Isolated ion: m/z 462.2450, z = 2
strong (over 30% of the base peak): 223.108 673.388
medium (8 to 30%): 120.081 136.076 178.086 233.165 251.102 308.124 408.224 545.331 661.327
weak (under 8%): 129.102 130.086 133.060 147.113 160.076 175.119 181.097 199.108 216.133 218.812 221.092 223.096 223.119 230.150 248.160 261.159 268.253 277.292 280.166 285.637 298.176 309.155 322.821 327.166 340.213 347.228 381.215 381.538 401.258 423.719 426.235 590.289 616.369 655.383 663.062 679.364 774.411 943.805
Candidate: SYGAPTVTK (0.99)
Formula: C41H66N10O14 | Calculated mass: 922.4760 Da | Precursor error: -0.6 ppm | Bonds covered: 6 of 8 | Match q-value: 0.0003 | Protein match: Chaperonin GroEL (groEL, A0A2K8UEQ2) | Taxon: Candidatus Thiodictyon | Neutral mass: 922.475 Da | Stretches of unproven order: S1-Y2, P5-T6
What each peak is: 129.102 is y1-H2O, 130.086 is y1-NH3, 136.076 is imm. Y, 147.113 is y1, 181.097 is internal PT-H2O, 199.108 is internal PT, 221.092 is internal YG, 223.108 is a2, 230.150 is y2-H2O, 248.160 is y2, 251.102 is b2, 280.166 is internal PTV-H2O, 298.176 is internal PTV, 308.124 is b3, 327.166 is internal GAPT, 347.228 is y3, 545.331 is y5, 616.369 is y6, 655.383 is y7-H2O, 673.388 is y7

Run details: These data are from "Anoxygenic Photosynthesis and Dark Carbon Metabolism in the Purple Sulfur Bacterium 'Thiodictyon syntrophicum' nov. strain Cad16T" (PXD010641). The sample originates from Candidatus Thiodictyon syntrophicum str. Cad16. Experimental condition: strain: Cad16T; genome: GCA_002813775.1; material: cells from in situ dialysis bag culture; medium: autotrophic Pfennig's medium II; setting: Lake Cadagno chemocline, in situ. Proteolysis: trypsin. Acquired on Q Exactive with HCD.